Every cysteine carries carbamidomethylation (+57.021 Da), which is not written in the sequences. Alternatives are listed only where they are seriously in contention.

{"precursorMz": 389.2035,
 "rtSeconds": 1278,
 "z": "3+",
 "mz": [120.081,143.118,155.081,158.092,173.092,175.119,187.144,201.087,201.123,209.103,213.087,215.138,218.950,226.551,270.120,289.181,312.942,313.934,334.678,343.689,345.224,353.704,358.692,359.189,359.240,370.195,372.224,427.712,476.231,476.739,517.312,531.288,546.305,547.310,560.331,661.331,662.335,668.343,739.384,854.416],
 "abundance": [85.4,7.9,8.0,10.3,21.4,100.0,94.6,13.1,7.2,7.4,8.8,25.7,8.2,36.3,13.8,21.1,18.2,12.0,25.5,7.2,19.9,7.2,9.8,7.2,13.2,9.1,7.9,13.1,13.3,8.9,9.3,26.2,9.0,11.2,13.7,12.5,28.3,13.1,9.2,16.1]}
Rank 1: TLPDAHGDLAR [0.99]
Elemental formula: C49H80N16O17 | Theoretical neutral mass: 1164.5887 Da | Mass error: -0.1 ppm | Share of listed intensity explained: 49% | Measured neutral mass: 1164.589 Da | Residues the ladder does not order: T1-L2, G7-D8, L9-A10
Explained peaks:
* 175.119 = y1
* 187.144 = a2
* 531.288 = y5
* 215.138 = b2
* 334.678 = y6++
* 854.416 = y8
* 476.231 = y9++
* 359.240 = y3
* 427.712 = y8++
* 668.343 = y6
* 158.092 = y1-NH3
* 739.384 = y7
* 370.195 = y7++
* 213.087 = int PD
* 209.103 = int AH

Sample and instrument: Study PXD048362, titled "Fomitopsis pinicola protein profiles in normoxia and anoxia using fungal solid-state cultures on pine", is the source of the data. The sample was obtained from Fomitopsis pinicola. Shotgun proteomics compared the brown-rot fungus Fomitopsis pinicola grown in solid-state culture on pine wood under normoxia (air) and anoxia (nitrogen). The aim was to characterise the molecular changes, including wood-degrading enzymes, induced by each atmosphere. Enzymatic digestion was performed using trypsin. Instrument for these spectra: Orbitrap Exploris 480.